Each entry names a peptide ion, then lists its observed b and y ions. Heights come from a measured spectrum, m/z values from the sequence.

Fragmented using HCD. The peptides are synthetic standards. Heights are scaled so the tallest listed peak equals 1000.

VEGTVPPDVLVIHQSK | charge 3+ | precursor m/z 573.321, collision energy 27
229.12 → 120 [b2]
286.14 → 10 [b3]
362.20 → 10 [y3]
387.19 → 20 [b4]
486.26 → 20 [b5]
499.26 → 20 [y4]
568.33 → 30 [y10++]
612.35 → 20 [y5]
616.85 → 1000 [y11++]
666.39 → 50 [y12++]
711.41 → 30 [y6]
745.42 → 90 [y14++]
795.39 → 10 [b8]
809.94 → 10 [y15++]
824.50 → 30 [y7]
1135.65 → 50 [y10]
1232.70 → 80 [y11]

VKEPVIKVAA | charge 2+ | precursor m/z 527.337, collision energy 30
228.17 → 700 [b2]
349.23 → 120 [y7++]
357.21 → 890 [b3]
388.26 → 230 [y4]
447.29 → 90 [b8++]
477.80 → 370 [y9++]
482.81 → 200 [b9++]
501.34 → 160 [y5]
666.42 → 300 [b6]
697.46 → 1000 [y7]
826.50 → 560 [y8]

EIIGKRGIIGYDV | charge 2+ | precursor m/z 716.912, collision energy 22
233.11 → 100 [y2]
243.13 → 140 [b2]
356.22 → 30 [b3]
396.18 → 20 [y3]
453.20 → 60 [y4]
490.82 → 80 [b9++]
519.33 → 20 [b10++]
539.31 → 50 [y10++]
566.28 → 50 [y5]
595.85 → 200 [y11++]
600.86 → 250 [b11++]
652.39 → 100 [y12++]
658.37 → 1000 [b12++]
697.44 → 30 [b6]
867.54 → 80 [b8]
892.49 → 30 [y8]
980.63 → 130 [b9]
1037.65 → 30 [b10]
1077.61 → 70 [y10]
1200.71 → 30 [b11]

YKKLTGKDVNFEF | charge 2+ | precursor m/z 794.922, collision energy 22
292.17 → 133 [b2]
533.34 → 67 [b4]
647.86 → 267 [b11++]
649.34 → 133 [y11++]
712.38 → 1000 [b12++]
1056.50 → 67 [y9]
1169.58 → 133 [y10]
1297.68 → 67 [y11]

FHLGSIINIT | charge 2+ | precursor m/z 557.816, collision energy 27
120.07 → 60 [y1]
233.15 → 170 [y2]
285.13 → 60 [b2]
347.19 → 40 [y3]
384.72 → 70 [b7++]
398.22 → 40 [b3]
441.75 → 180 [b8++]
455.24 → 10 [b4]
484.28 → 30 [y9++]
498.29 → 60 [b9++]
542.27 → 40 [b5]
655.36 → 280 [b6]
768.44 → 290 [b7]
882.48 → 1000 [b8]
967.56 → 10 [y9]
995.57 → 80 [b9]

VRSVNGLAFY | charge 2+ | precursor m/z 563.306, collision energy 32
182.08 → 270 [y1]
307.17 → 20 [b6++]
329.15 → 280 [y2]
363.72 → 30 [b7++]
399.24 → 10 [b8++]
556.32 → 30 [b5]
613.34 → 200 [b6]
726.43 → 300 [b7]
797.46 → 1000 [b8]
944.53 → 220 [b9]

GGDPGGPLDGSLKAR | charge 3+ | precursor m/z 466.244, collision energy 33
115.05 → 211 [b2]
175.12 → 92 [y1]
187.63 → 13 [y3++]
230.08 → 211 [b3]
244.17 → 66 [y4++]
246.16 → 118 [y2]
287.69 → 53 [y5++]
316.20 → 355 [y6++]
327.13 → 53 [b4]
373.71 → 92 [y7++]
374.25 → 197 [y3]
384.15 → 13 [b5]
430.25 → 66 [y8++]
478.78 → 553 [y9++]
487.34 → 132 [y4]
507.29 → 461 [y10++]
535.80 → 1000 [y11++]
574.37 → 92 [y5]
584.33 → 605 [y12++]
631.39 → 526 [y6]
746.42 → 526 [y7]
859.50 → 145 [y8]
956.55 → 53 [y9]
1013.57 → 39 [y10]
1070.60 → 92 [y11]

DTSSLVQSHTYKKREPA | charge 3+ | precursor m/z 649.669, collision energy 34
187.11 → 550 [y2]
217.08 → 510 [b2]
472.25 → 130 [y4]
565.31 → 160 [y9++]
600.35 → 200 [y5]
603.30 → 50 [b6]
608.83 → 370 [y10++]
672.85 → 450 [y11++]
722.39 → 1000 [y12++]
728.44 → 150 [y6]
778.93 → 390 [y13++]
822.45 → 680 [y14++]
865.96 → 900 [y15++]
880.95 → 60 [b15++]
891.50 → 150 [y7]
992.55 → 180 [y8]
1129.61 → 100 [y9]
1216.64 → 100 [y10]

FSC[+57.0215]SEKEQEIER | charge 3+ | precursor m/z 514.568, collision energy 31
175.12 → 150 [y1]
235.11 → 240 [b2]
304.16 → 80 [y2]
395.14 → 10 [b3]
417.25 → 140 [y3]
466.25 → 140 [y7++]
530.77 → 80 [y8++]
546.29 → 130 [y4]
574.28 → 480 [y9++]
654.30 → 950 [y10++]
674.35 → 130 [y5]
697.81 → 1000 [y11++]
803.39 → 160 [y6]
931.48 → 60 [y7]
1060.53 → 30 [y8]
1147.56 → 30 [y9]

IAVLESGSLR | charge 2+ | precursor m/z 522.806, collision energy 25
175.12 → 20 [y1]
185.13 → 800 [b2]
284.20 → 600 [b3]
288.20 → 20 [y2]
375.24 → 30 [y3]
381.21 → 50 [y7++]
397.28 → 120 [b4]
430.75 → 320 [y8++]
432.26 → 170 [y4]
466.26 → 40 [y9++]
519.29 → 500 [y5]
526.32 → 70 [b5]
613.36 → 20 [b6]
648.33 → 980 [y6]
761.42 → 1000 [y7]
860.48 → 750 [y8]
931.52 → 250 [y9]

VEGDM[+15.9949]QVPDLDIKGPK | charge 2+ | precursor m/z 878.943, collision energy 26
229.12 → 20 [b2]
244.17 → 10 [y2]
301.19 → 70 [y3]
401.17 → 20 [b4]
429.28 → 30 [y4]
542.37 → 50 [y5]
548.20 → 30 [b5]
657.39 → 30 [y6]
676.26 → 110 [b6]
678.86 → 90 [y12++]
736.38 → 20 [y13++]
764.89 → 180 [y14++]
770.48 → 60 [y7]
775.33 → 290 [b7]
829.41 → 60 [y15++]
885.50 → 20 [y8]
982.56 → 1000 [y9]
987.41 → 20 [b9]
1081.63 → 100 [y10]
1209.68 → 40 [y11]
1215.52 → 10 [b11]

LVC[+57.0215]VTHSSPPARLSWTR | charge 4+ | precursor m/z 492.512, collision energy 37
175.12 → 170 [y1]
213.16 → 80 [b2]
462.25 → 20 [y3]
465.58 → 180 [y12+++]
493.78 → 60 [y8++]
499.26 → 110 [y13+++]
532.29 → 20 [y14+++]
542.31 → 270 [y9++]
549.28 → 60 [y4]
585.63 → 190 [y15+++]
585.82 → 340 [y10++]
618.65 → 30 [y16+++]
629.34 → 1000 [y11++]
662.36 → 70 [y5]
697.87 → 460 [y12++]
748.39 → 880 [y13++]
797.93 → 180 [y14++]
877.94 → 30 [y15++]

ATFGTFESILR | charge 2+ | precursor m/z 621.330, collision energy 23
173.09 → 220 [b2]
175.12 → 70 [y1]
288.20 → 70 [y2]
320.16 → 20 [b3]
377.18 → 100 [b4]
401.29 → 40 [y3]
433.24 → 30 [y7++]
478.23 → 80 [b5]
488.32 → 170 [y4]
535.29 → 1000 [y9++]
585.81 → 160 [y10++]
617.36 → 270 [y5]
625.30 → 30 [b6]
754.34 → 30 [b7]
764.43 → 410 [y6]
865.48 → 250 [y7]
922.50 → 590 [y8]
1067.54 → 10 [b10]
1069.57 → 330 [y9]